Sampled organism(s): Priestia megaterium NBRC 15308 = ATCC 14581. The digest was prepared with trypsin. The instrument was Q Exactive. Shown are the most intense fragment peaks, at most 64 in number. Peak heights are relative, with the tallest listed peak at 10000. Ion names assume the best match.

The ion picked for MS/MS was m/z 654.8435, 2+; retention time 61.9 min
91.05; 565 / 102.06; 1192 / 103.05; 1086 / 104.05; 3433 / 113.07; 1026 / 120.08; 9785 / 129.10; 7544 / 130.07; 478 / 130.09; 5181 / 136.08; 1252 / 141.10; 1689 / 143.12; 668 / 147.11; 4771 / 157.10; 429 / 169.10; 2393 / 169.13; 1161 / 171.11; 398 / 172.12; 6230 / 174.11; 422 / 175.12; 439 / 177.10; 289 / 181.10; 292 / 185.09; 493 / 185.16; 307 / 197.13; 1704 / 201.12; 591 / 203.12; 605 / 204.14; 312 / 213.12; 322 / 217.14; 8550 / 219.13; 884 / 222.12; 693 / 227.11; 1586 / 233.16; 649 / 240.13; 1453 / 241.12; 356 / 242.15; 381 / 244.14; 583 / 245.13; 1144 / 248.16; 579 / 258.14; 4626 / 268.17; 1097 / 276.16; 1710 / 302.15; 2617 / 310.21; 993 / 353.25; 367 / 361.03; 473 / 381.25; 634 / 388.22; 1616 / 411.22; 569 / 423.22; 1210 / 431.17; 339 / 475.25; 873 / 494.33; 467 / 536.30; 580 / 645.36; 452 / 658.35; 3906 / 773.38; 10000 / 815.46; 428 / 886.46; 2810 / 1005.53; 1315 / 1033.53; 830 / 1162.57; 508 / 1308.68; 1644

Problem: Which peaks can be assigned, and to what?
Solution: 147.11 y1+ +K, 276.16 y2+ +E, 423.22 y3+ +F, 536.30 y4+ +L, 244.14 b2+ +SR, 658.35 b6+, 773.38 b7+ +D, 886.46 b8+ +L, 1033.53 b9+ +F, 1162.57 b10+ +E, 129.10 y1-H2O+, 130.09 y1-NH3+, 258.14 y2-H2O+, 227.11 b2-NH3+, 1005.53 a9+, 1308.68 precursor+, 201.12 int(SL), 431.17 int(SLDD), 102.06 E immonium, 120.08 F immonium

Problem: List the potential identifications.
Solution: SRVSLDDLFEK (very high)

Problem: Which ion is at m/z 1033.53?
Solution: m/z 1033.53 is identified as b9+, representing the first 9 residues (SRVSLDDLF), charge 1+.

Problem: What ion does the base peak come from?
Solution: You are looking at b7+ at m/z 773.38, which corresponds to the first 7 residues (SRVSLDD), charge 1+.